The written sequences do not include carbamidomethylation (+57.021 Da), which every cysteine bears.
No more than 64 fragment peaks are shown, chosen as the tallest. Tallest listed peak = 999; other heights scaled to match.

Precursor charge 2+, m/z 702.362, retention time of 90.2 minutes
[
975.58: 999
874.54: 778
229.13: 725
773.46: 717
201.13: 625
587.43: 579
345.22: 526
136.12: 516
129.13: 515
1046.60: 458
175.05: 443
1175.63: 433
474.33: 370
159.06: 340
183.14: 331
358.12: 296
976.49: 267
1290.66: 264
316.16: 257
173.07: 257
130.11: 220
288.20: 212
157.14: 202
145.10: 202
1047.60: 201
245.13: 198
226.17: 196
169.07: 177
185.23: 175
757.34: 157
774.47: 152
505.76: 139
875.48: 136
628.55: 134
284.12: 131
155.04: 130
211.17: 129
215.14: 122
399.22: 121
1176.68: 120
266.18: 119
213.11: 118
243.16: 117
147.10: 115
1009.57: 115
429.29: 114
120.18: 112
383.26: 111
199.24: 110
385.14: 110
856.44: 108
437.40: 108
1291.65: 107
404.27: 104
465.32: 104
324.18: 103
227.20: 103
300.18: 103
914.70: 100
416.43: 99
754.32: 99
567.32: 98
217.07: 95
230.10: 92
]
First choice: LDEATTWLEGLR (99%)
Calculated mass: 1402.7092 Da
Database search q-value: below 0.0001
Protein's organism: Mycolicibacterium smegmatis
Residues the ladder does not order: none
Fragment matches: y(1) 175.05, y(2) 288.20, y(3) 345.22, y(4) 474.33, y(5) 587.43, y(6) 773.46, y(7) 874.54, y(8) 975.58, y(9) 1046.60, y(10) 1175.63, y(11) 1290.66, b(2) 229.13, b(3) 358.12, b(4) 429.29, y(1)-18 157.14, b(2)-18 211.17, a(2) 201.13, immonium W 159.06, y(6) isotope 774.47, y(7) isotope 875.48, y(8) isotope 976.49, y(9) isotope 1047.60, y(10) isotope 1176.68, y(11) isotope 1291.65

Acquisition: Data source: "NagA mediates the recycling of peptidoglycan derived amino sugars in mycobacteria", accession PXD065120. The material is from Mycolicibacterium smegmatis. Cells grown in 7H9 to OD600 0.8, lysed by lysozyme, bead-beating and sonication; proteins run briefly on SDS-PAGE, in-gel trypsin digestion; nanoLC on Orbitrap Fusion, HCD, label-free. Digested with trypsin. The instrument was Orbitrap Fusion. Fragments were measured at unit resolution, so match them within 0.5 m/z.